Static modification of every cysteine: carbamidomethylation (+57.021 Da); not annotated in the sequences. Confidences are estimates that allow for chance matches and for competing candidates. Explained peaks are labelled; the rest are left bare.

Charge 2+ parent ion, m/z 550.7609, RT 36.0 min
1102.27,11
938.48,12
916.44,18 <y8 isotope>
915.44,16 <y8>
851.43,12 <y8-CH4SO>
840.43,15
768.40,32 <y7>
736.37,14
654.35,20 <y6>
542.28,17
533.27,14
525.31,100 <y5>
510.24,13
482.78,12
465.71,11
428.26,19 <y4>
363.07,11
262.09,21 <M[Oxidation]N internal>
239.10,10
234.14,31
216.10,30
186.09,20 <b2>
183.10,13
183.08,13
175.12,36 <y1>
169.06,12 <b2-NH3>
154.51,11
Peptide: GQM[Oxidation]NEPPGVR
Conf.: 99%
Chemical formula: C44H73N15O16S
Calculated monoisotopic mass: 1099.5080 Da
Precursor mass error: -0.7 ppm
Share of listed intensity explained: 56%
Bonds covered: 6 of 9
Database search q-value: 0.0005
Neutral mass: 1099.507 Da
Peptide ends: one end was not made by the enzyme
Order not shown by the fragments: G1-Q2, P7-V9

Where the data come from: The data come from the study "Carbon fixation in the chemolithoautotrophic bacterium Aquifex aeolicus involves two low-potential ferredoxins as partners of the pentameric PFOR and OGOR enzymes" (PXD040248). The specimen is from Aquifex aeolicus. Conditions of this sample: strain: VF5; material: cells; medium: SME mineral medium with thiosulfate under H2/CO2; time: late exponential phase; extract: total protein extract (5% SDS), S-Trap digestion. Proteolytic enzyme: trypsin. Peptides were fragmented with HCD and the spectra were recorded on Q Exactive.